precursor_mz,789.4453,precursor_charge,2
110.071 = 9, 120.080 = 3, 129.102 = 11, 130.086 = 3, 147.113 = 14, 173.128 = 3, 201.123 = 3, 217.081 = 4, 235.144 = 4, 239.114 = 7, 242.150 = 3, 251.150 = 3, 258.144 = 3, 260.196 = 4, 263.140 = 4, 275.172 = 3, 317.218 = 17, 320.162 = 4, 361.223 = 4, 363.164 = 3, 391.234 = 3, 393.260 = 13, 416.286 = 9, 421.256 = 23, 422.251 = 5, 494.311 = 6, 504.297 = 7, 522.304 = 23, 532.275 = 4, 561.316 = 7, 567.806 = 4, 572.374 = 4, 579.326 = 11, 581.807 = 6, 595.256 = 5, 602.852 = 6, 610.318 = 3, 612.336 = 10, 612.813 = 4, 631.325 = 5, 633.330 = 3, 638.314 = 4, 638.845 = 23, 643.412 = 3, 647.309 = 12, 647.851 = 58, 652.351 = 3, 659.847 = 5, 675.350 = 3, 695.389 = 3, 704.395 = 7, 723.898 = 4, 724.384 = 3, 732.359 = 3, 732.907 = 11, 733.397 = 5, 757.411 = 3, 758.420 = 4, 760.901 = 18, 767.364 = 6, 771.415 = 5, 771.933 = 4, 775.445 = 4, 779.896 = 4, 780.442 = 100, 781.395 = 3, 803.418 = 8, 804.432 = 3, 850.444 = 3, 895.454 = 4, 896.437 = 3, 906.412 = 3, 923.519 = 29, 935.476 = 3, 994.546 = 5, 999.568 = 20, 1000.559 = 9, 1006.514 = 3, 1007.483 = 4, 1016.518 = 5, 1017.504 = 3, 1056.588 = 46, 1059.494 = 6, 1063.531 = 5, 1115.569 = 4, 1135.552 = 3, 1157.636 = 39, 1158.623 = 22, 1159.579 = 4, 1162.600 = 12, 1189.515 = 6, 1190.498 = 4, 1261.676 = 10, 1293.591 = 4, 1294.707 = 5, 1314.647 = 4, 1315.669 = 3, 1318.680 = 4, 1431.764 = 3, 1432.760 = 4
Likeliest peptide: IGIHTGPVC(cam)AGVVGLK, probability 99%
Chemical formula: C70H120N20O19S | Calculated monoisotopic mass: 1576.8759 Da | Precursor error: +0.1 ppm | Explained intensity: 65% | Precursor neutral mass: 1576.876 Da
What each peak is: 147.113 y(1); 260.196 y(2); 317.218 y(3); 416.286 y(4); 572.374 y(6); 643.412 y(7); 999.568 y(10); 1056.588 y(11); 1157.636 y(12); 1294.707 y(13); 647.851 y(13)²⁺; 704.395 y(14)²⁺; 732.907 y(15)²⁺; 421.256 b(4); 522.304 b(5); 579.326 b(6); 775.445 b(8); 935.476 b(9); 1006.514 b(10); 1063.531 b(11); 532.275 b(11)²⁺; 1162.600 b(12); 581.807 b(12)²⁺; 1261.676 b(13); 1318.680 b(14); 659.847 b(14)²⁺; 1431.764 b(15); 129.102 y(1)-H2O; 130.086 y(1)-NH3; 638.845 y(13)-H2O²⁺; 695.389 y(14)-H2O²⁺; 723.898 y(15)-H2O²⁺; 724.384 y(15)-NH3²⁺; 504.297 b(5)-H2O; 561.316 b(6)-H2O; 393.260 a(4); 494.311 a(5); 780.442 prec-H2O²⁺; 239.114 internal HT; 251.150 internal IH; 110.071 imm(H); 1432.760 b(15)+i

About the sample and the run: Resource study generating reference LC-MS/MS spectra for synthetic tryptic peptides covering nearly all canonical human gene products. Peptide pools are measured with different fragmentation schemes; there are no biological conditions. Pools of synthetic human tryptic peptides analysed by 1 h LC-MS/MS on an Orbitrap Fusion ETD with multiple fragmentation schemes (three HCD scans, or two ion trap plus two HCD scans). Sample details: run type: standard. Fragment ions were generated by HCD. The peptides are synthetic standards.